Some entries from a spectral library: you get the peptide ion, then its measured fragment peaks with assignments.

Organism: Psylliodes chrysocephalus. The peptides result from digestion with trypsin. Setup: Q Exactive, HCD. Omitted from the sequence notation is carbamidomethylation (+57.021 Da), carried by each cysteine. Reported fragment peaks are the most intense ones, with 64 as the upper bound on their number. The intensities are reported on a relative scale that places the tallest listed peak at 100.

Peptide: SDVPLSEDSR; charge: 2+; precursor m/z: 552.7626
84.081 6
86.097 22 imm L/I
89.262 3
120.081 2
129.103 12
136.077 3
141.102 44
147.113 6
157.061 2
158.093 5 y1-NH3
169.097 55
173.128 2 int LS-CO
175.071 5 a2
175.119 8 y1
183.149 26 int PL-CO
195.113 2
197.128 2 int VP
201.123 6 int LS
203.046 2
203.066 30 b2
204.134 3
211.144 16 int PL
215.139 19
226.119 6
227.102 10
229.129 12
243.134 10
244.129 6
248.140 5
262.151 36 y2
266.148 3
274.139 2 a3
302.133 11 b3
305.114 2
324.154 9
340.158 5
341.181 13
342.126 2
342.166 15
358.171 8
366.175 2
377.176 2 y3
384.187 41
393.191 7 y7-H2O(2+)
395.191 8
402.198 90 y7(2+)
438.236 20
451.734 3 y8(2+)
455.225 37
481.241 34
488.238 5
506.219 3 y4
509.271 6
534.271 10
535.251 13
542.244 6 int PLSED
543.269 6
593.252 43 y5
663.347 3
706.336 20 y6
786.373 2
803.389 100 y7
861.425 7
863.440 5
How sure: near certain, 99%